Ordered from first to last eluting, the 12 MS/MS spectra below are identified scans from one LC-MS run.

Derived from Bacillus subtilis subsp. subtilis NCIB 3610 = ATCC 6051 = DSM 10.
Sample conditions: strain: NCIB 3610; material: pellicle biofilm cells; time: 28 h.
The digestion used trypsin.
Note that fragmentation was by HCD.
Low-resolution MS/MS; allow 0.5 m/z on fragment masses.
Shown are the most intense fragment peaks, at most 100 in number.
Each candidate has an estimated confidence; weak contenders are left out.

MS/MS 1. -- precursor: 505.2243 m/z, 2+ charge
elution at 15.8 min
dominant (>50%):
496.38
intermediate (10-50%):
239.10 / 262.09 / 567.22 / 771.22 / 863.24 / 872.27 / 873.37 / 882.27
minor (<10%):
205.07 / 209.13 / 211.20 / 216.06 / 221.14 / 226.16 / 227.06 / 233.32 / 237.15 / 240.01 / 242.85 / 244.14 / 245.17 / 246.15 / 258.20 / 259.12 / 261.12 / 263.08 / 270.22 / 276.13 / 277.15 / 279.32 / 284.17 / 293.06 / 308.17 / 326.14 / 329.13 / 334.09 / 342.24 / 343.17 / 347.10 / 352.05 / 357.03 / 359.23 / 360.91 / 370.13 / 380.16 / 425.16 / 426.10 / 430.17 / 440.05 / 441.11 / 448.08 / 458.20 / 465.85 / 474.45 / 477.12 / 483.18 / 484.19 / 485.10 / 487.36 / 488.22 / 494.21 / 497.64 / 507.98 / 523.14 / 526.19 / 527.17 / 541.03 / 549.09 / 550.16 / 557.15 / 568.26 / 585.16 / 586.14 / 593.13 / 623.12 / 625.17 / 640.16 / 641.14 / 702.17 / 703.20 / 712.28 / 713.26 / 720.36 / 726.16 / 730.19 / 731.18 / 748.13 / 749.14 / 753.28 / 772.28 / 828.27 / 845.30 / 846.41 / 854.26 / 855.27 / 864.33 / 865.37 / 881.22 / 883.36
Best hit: HTMNTYDK (99%)
Formula: C42H64N12O15S
Marked peaks: 239.10: b2, 244.14: y2-H2O, 262.09: y2, 352.05: b3-H2O, 370.13: b3, 425.16: y3, 426.10: y3 iso1, 484.19: b4, 485.10: b4 iso1, 496.38: prec-H2O^2+, 526.19: y4, 527.17: y4 iso1, 567.22: b5-H2O, 585.16: b5, 586.14: b5 iso1, 640.16: y5, 641.14: y5 iso1, 730.19: b6-H2O, 771.22: y6, 772.28: y6 iso1, 845.30: b7-H2O, 846.41: b7-H2O iso1, 854.26: y7-H2O, 863.24: b7, 864.33: b7 iso1, 872.27: y7, 873.37: y7 iso1

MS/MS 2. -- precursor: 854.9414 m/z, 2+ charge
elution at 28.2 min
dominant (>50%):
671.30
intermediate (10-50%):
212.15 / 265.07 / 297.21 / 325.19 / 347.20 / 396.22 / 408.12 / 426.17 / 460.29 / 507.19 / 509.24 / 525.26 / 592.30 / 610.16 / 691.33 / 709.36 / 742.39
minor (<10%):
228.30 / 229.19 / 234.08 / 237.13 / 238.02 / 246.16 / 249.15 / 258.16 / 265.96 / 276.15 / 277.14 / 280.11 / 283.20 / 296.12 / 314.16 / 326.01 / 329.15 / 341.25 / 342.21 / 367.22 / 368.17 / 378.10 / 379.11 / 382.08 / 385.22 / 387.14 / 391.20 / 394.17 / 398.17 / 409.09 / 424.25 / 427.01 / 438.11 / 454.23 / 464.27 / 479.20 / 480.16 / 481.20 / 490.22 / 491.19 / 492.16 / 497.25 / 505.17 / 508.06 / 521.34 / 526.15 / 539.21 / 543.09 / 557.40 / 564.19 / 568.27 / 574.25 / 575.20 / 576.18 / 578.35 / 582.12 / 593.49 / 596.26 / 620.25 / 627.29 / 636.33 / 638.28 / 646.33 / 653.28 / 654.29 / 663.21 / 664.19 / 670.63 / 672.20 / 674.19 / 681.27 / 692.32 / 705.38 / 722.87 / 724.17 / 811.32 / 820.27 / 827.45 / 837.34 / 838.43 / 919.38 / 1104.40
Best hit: TYLINGKVDEATQEK (90%)
Formula: C74H121N19O27
Marked peaks: 237.13: a2, 265.07: b2, 378.10: b3, 379.11: b3 iso1, 460.29: y8^2+, 610.16: y11^2+, 820.27: y7, 919.38: y8

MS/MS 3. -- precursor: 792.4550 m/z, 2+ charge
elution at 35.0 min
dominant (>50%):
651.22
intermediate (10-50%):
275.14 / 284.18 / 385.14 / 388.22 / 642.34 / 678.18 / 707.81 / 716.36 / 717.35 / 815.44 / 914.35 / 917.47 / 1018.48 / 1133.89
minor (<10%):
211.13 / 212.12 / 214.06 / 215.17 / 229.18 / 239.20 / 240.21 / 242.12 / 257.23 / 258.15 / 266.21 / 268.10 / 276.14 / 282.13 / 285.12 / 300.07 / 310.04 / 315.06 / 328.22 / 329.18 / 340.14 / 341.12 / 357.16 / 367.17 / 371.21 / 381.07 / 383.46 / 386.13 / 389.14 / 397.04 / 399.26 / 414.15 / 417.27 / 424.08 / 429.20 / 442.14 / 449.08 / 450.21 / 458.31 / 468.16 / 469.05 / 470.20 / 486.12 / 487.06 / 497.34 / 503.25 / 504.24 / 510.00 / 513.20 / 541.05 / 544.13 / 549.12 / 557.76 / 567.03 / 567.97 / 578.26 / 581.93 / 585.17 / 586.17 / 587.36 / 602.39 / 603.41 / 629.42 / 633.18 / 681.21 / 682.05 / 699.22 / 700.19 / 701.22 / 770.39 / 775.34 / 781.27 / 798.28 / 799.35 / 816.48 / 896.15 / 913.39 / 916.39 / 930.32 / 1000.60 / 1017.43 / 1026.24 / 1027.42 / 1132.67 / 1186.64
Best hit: AVLPADTTVNVDIKK (99%)
Formula: C70H122N18O23
Marked peaks: 266.21: b3-H2O, 275.14: y2, 284.18: b3, 371.21: y3-NH3, 388.22: y3, 503.25: y4, 602.39: y5 or y11^2+, 651.22: y12^2+, 707.81: y13^2+, 716.36: y6, 815.44: y7, 816.48: y7 iso1, 916.39: y8, 1017.43: y9, 1132.67: y10

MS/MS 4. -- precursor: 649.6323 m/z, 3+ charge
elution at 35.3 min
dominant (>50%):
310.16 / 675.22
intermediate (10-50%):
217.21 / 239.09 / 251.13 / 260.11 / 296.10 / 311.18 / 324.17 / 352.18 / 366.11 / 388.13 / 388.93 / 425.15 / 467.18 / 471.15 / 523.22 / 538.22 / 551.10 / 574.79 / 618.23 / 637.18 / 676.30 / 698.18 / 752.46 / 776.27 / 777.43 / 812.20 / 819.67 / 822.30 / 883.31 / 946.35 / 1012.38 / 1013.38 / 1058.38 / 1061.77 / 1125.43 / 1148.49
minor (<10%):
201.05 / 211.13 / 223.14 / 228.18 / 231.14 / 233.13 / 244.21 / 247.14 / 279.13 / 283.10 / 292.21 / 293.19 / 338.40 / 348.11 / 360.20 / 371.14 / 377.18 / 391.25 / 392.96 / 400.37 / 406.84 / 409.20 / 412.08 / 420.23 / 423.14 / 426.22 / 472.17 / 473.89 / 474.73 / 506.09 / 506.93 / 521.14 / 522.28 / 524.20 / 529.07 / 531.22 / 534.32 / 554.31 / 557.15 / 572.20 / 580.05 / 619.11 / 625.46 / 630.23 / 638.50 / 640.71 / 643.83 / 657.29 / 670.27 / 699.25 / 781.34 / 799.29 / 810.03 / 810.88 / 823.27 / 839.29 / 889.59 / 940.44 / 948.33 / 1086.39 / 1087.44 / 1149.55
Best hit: M[Oxidation]SREEYAELFGPTTGDK (99%)
Formula: C83H127N21O31S
Marked peaks: 310.16: y6^2+, 391.25: b3, 406.84: b6^2+, 420.23: y4, 506.93: b8^2+, 521.14: y5, 554.31: b9-H2O^2+, 618.23: y6, 619.11: y6 iso1, 637.18: b10^2+, 657.29: y7-H2O, 675.22: y7, 676.30: y7 iso1, 812.20: b6, 822.30: y8, 823.27: y8 iso1, 883.31: b7, 1012.38: b8, 1013.38: b8 iso1, 1125.43: b9

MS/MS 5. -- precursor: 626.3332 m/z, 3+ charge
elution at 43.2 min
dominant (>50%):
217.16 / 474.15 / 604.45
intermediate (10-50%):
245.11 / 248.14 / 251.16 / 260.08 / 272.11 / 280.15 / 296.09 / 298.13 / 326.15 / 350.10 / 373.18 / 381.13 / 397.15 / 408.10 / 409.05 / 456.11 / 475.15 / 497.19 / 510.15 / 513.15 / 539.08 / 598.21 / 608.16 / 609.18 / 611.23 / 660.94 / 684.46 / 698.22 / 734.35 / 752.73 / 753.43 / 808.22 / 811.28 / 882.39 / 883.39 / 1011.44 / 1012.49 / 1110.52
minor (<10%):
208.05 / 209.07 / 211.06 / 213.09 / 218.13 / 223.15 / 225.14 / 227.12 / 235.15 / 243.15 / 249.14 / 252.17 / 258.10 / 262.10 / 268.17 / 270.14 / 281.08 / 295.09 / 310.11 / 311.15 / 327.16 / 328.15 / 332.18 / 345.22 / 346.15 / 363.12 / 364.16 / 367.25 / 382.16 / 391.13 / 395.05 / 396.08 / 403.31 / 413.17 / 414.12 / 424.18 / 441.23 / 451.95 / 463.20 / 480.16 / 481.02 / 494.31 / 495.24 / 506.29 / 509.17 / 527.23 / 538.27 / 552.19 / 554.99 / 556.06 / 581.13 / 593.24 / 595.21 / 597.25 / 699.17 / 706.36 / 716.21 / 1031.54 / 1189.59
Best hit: LMQPSLPVEALSHPETK (99%)
Formula: C83H137N21O26S
Marked peaks: 217.16: a2, 227.12: b2-H2O, 245.11: b2, 248.14: y2, 345.22: a3, 373.18: b3, 474.15: y4, 475.15: y4 iso1, 506.29: y9^2+, 593.24: y5-H2O, 604.45: y11^2+, 611.23: y5, 660.94: y12^2+, 698.22: y6, 699.17: y6 iso1, 752.73: y14^2+, 811.28: y7, 882.39: y8 or y16^2+, 1011.44: y9, 1012.49: y9 iso1, 1110.52: y10, 1189.59: y11-H2O

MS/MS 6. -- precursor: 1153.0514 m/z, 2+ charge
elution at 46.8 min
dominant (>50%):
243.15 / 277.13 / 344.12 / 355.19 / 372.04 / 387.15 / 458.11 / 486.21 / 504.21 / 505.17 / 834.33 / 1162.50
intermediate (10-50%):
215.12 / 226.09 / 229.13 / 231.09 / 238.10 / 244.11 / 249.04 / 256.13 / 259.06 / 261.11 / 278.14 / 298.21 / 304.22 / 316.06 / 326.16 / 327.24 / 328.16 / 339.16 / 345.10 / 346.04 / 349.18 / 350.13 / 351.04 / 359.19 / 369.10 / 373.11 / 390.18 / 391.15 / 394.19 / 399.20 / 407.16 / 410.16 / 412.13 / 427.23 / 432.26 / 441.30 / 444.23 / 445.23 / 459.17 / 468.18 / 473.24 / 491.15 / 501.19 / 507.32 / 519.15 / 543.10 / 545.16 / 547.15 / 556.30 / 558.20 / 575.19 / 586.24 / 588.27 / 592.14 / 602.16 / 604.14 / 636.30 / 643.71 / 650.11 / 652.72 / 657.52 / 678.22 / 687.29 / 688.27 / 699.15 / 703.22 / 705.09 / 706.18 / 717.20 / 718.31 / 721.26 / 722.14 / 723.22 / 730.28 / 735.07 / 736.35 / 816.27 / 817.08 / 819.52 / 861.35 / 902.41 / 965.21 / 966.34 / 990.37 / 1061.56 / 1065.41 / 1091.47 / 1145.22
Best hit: EFLETDVPAPQIEDANEM[Oxidation]LK (99%)
Formula: C100H157N23O37S
Marked peaks: 249.04: a2, 259.06: b2-H2O, 277.13: b2, 390.18: b3, 407.16: y3, 501.19: b4-H2O, 519.15: b4, 602.16: b5-H2O, 652.72: y11^2+, 717.20: b6-H2O, 718.31: b6-H2O iso1, 721.26: y6, 722.14: y6 iso1, 736.35: y13^2+, 816.27: b7-H2O, 834.33: b7

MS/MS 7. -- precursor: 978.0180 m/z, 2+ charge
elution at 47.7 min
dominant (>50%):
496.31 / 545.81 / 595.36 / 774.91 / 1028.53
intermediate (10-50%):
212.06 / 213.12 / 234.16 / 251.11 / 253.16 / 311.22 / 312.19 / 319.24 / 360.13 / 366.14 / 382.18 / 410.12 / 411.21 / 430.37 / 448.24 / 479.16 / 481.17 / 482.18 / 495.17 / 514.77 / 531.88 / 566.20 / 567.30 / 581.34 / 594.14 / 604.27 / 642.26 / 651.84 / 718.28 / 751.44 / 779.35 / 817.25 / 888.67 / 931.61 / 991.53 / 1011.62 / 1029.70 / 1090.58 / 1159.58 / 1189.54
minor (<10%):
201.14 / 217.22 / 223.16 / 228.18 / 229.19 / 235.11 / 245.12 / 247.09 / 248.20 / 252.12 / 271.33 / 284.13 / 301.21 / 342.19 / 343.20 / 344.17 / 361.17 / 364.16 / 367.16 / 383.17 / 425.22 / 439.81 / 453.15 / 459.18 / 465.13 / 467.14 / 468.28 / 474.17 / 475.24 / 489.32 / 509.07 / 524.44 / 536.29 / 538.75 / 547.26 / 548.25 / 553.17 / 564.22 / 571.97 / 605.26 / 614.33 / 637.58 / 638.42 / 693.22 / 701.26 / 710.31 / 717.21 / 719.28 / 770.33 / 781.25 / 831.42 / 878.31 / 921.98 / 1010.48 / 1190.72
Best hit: IHDEVPFTLQTTVLGER (90%)
Formula: C87H139N23O28
Marked peaks: 223.16: a2, 251.11: b2, 343.20: y3-H2O, 366.14: b3, 367.16: b3 iso1, 467.14: a4, 474.17: y4, 495.17: b4, 566.20: a5, 594.14: b5

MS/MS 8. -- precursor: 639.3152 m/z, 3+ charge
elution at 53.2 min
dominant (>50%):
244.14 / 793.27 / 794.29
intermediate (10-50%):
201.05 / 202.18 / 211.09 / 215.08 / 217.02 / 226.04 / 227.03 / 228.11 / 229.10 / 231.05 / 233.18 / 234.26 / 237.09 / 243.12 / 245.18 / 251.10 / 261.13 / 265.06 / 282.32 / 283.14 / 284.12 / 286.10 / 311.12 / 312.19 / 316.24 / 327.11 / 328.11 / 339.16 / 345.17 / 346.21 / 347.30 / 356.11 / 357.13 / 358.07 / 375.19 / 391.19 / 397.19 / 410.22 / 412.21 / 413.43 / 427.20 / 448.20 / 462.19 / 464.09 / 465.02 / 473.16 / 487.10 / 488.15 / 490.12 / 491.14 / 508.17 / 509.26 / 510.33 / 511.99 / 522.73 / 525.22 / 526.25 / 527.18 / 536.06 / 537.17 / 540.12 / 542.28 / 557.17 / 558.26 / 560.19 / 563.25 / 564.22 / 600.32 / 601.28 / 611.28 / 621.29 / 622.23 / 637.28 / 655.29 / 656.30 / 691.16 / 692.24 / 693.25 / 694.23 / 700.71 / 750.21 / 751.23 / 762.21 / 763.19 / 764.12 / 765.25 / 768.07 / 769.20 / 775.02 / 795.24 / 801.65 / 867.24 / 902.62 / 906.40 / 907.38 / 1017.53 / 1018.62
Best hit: DQTYFLNQLTEDTLSK (99%)
Formula: C84H130N20O31
Marked peaks: 234.26: y2, 244.14: b2, 327.11: b3-H2O, 345.17: b3, 448.20: y4, 508.17: b4, 563.25: y5, 655.29: b5, 656.30: b5 iso1, 692.24: y6, 793.27: y7, 794.29: y7 iso1, 906.40: y8

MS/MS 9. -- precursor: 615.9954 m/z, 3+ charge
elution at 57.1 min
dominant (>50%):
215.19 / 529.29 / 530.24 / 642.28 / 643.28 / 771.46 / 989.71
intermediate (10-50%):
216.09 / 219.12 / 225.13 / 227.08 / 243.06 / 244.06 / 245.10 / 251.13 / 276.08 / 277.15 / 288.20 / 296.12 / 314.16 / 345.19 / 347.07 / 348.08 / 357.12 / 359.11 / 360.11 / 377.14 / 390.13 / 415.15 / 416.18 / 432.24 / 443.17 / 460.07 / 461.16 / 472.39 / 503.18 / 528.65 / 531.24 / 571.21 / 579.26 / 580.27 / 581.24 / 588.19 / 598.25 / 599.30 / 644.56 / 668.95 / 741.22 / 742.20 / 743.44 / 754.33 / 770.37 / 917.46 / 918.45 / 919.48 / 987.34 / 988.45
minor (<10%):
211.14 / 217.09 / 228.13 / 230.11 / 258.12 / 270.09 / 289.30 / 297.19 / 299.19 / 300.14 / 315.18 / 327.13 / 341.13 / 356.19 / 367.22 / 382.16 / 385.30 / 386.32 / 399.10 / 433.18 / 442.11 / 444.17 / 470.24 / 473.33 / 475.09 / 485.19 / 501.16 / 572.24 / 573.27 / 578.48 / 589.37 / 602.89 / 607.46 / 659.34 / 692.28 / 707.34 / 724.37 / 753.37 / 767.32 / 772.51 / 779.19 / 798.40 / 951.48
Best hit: MFIHIVGPGDSLFSIGR (98%)
Formula: C85H132N22O22S
Marked peaks: 251.13: a2, 327.13: y3-H2O, 345.19: y3, 432.24: y4, 433.18: y4 iso1, 529.29: b4, 579.26: y5, 580.27: y5 iso1, 602.89: y12^2+, 642.28: b5, 659.34: y13^2+, 692.28: y6, 798.40: b7, 951.48: y9

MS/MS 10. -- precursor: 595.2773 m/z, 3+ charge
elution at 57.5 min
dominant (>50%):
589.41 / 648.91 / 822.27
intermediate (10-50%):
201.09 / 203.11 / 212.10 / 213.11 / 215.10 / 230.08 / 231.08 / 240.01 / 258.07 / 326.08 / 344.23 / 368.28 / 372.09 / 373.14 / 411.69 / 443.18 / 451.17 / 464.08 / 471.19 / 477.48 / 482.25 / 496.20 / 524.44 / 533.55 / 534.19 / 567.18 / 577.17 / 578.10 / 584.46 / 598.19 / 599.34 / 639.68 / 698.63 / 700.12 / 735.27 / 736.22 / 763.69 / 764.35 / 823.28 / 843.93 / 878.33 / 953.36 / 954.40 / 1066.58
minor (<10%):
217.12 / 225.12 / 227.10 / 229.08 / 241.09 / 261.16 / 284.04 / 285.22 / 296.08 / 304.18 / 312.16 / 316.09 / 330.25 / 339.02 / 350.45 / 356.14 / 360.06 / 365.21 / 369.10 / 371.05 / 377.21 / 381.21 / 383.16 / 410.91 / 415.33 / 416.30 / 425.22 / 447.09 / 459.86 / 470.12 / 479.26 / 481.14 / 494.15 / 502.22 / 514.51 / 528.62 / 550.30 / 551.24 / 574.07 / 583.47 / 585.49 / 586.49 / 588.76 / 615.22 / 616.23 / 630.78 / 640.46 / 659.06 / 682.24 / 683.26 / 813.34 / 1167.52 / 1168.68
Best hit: QEMVETLMSHFFER (99%)
Formula: C78H118N20O24S2
Marked peaks: 230.08: a2, 240.01: b2-H2O, 258.07: b2, 304.18: y2, 368.28: y5^2+, 371.05: b3-H2O, 372.09: b3-NH3, 411.69: y6^2+, 451.17: y3, 470.12: b4-H2O, 477.48: y7^2+, 533.55: y8^2+, 584.46: y9^2+, 589.41: prec-H2O^3+, 598.19: y4, 639.68: y10-H2O^2+, 648.91: y10^2+, 735.27: y5, 736.22: y5 iso1, 763.69: y12^2+, 813.34: b7-H2O, 822.27: y6, 823.28: y6 iso1, 953.36: y7, 954.40: y7 iso1, 1066.58: y8, 1167.52: y9, 1168.68: y9 iso1

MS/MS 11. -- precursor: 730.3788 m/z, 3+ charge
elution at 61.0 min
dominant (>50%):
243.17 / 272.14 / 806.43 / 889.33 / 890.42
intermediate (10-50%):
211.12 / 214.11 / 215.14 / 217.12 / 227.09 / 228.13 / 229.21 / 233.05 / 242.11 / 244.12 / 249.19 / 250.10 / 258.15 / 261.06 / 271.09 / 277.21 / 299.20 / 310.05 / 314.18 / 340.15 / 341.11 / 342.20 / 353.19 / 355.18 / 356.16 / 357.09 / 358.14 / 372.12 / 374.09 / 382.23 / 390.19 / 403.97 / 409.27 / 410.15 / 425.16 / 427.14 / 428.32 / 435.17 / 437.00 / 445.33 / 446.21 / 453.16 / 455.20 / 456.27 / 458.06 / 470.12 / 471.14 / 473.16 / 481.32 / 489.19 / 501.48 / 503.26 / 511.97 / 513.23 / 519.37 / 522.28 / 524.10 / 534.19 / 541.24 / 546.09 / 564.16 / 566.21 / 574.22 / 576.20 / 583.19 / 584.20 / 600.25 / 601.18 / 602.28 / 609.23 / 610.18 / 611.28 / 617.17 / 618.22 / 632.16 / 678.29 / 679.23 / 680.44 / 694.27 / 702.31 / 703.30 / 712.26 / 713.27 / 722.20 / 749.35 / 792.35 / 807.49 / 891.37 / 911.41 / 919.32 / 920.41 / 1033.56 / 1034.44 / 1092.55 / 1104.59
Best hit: NYPELISELQIPLDEYPR (98%)
Formula: C100H153N23O32
Marked peaks: 250.10: a2, 261.06: b2-NH3, 272.14: y2, 340.15: y5^2+, 435.17: y3, 445.33: y7^2+, 564.16: y4, 600.25: b5-NH3, 617.17: b5, 792.35: y6, 889.33: y7, 890.42: y7 iso1

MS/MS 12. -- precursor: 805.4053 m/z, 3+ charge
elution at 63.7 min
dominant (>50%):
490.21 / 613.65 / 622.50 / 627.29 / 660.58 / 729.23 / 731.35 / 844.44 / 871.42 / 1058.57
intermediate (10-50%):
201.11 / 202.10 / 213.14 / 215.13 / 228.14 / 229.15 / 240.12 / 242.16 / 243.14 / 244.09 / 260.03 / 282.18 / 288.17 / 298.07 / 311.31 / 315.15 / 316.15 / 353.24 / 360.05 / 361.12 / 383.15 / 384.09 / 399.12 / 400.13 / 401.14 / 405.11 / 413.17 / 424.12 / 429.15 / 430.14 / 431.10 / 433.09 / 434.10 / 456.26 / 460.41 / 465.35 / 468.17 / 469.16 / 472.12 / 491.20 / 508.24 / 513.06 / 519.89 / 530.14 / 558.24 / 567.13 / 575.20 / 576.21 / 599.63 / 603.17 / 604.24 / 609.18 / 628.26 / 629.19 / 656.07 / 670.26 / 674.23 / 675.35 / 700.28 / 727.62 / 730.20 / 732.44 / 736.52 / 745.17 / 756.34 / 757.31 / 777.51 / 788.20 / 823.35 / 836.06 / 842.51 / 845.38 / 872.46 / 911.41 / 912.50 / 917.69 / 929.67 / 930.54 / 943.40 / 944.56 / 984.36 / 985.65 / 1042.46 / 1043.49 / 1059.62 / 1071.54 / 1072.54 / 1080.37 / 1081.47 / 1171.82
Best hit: [Gln->pyro-Glu]-QTGYGIAAPALADMSLDEPEIIR (99%)
Formula: C106H168N26O36S
Marked peaks: 201.11: y3^2+, 288.17: y2, 401.14: y3, 433.09: b4, 472.12: b5-H2O, 490.21: b5, 491.20: b5 iso1, 530.14: y4, 603.17: b6, 627.29: y5, 628.26: y5 iso1, 674.23: b7, 756.34: y6, 757.31: y6 iso1, 871.42: y7, 872.46: y7 iso1, 984.36: y8, 1071.54: y9, 1072.54: y9 iso1